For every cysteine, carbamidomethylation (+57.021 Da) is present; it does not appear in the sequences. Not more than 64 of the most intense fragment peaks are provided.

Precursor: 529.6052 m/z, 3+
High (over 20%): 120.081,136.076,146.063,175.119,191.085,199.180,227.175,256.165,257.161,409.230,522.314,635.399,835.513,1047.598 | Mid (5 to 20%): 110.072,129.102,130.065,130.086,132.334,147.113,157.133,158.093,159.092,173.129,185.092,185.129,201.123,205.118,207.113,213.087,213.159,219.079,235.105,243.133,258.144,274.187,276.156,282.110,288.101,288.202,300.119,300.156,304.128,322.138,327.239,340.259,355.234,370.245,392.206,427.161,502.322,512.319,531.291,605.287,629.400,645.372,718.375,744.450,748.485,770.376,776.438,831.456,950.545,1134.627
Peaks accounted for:
| m/z | ion |
|---|---|
| 175.12 | y_1 +R |
| 409.23 | y_3 +PH |
| 205.12 | y_3++ |
| 522.31 | y_4 +L |
| 635.40 | y_5 +L |
| 748.49 | y_6 +L |
| 835.51 | y_7 +S |
| 950.55 | y_8 +D |
| 1047.60 | y_9 +P |
| 1134.63 | y_10 +S |
| 219.08 | b_2 +MS |
| 158.09 | y_1-NH3 |
| 392.21 | y_3-NH3 |
| 288.10 | b_3-H2O |
| 191.09 | a_2 |
| 173.13 | int SL-CO |
| 185.09 | int SP |
| 199.18 | int LL-CO |
| 201.12 | int SL |
| 207.11 | int SF-CO |
| 213.09 | int PD |
| 227.18 | int LL |
| 235.11 | int SF |
| 282.11 | int SPD-H2O |
| 300.12 | int SPD |
| 304.13 | int SSF-H2O |
| 322.14 | int SSF |
| 340.26 | int LLL |
| 110.07 | immonium H |
| 120.08 | immonium F |
Proposed peptide: MSSFSPDSLLLPHR
Certainty: high
Molecular formula: C70H111N19O21S
Monoisotopic mass: 1585.7923 Da
Mass error: +0.9 ppm
Cleavages seen: 10 of 13
Observed mass: 1585.794 Da

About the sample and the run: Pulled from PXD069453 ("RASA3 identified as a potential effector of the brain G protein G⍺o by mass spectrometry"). The sample comes from Mus musculus. The sample: material: whole brain lysate immunoprecipitate; treatment: anti-Gαo IP, GTPγS; dose: 100 µM nucleotide; extract: gel plug in-gel tryptic digest. Protein cleavage by trypsin. Instrument used: Q Exactive Plus. Fragmentation used: HCD.